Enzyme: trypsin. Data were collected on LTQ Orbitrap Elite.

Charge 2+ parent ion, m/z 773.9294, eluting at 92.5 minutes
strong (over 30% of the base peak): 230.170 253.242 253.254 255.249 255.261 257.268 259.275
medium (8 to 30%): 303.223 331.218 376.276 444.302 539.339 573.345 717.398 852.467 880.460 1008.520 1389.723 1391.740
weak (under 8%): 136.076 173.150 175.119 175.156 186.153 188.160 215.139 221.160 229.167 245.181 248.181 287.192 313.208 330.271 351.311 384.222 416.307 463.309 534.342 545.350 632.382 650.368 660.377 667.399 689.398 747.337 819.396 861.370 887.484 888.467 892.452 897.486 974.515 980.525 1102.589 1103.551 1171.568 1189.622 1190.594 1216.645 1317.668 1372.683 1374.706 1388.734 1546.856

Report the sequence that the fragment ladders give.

The precursor ion (m/z 773.9294, charge 2+) has a neutral mass of 1545.844 Da.

y series, read from the C-terminus, beginning at water plus a proton (19.018):
y1 376.276: +357.258 = K(+229.16)
y2 539.339: +163.063 = Y
y3 667.399: +128.060 = Q
y5 887.484: +220.085 = tentatively G + Y, order unknown
y6 974.515: +87.031 = S
y7 1103.551: +129.036 = E
y8 1216.645: +113.094 = L/I
The last y ion falls 330.21 short of MH+, which corresponds to T with the terminal +229.16

From the N-terminus, the b series, with one proton (1.007) as its origin:
b1 331.218: +330.211 = T with the terminal +229.16
b2 444.302: +113.084 = L/I
b3 573.345: +129.043 = E
b4 660.377: +87.032 = S
b5 717.398: +57.021 = G
b6 880.460: +163.062 = Y
b7 1008.520: +128.060 = Q
Delta mass, final b ion to full peptide (MH+ minus water): 520.32 = tentatively K(+229.16) + Y, order unknown

The peptide [TMT6plex]-TLESGYQYK[TMT6plex] is the match, with a theoretical mass of 1545.844 Da. The steps do not tell L from I, so the letters chosen there are not shown by the ladders.

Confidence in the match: very strong
Explained peaks: 376.28 y1; 539.34 y2; 667.40 y3; 887.48 y5; 974.52 y6; 1103.55 y7; 1216.65 y8; 331.22 b1; 444.30 b2; 573.35 b3; 660.38 b4; 717.40 b5; 880.46 b6; 1008.52 b7; 650.37 y3-17; 303.22 a1; 416.31 a2; 545.35 a3; 632.38 a4; 852.47 a6; 980.53 a7; 1546.86 precursor; 136.08 imm. Y; 230.17 whole tag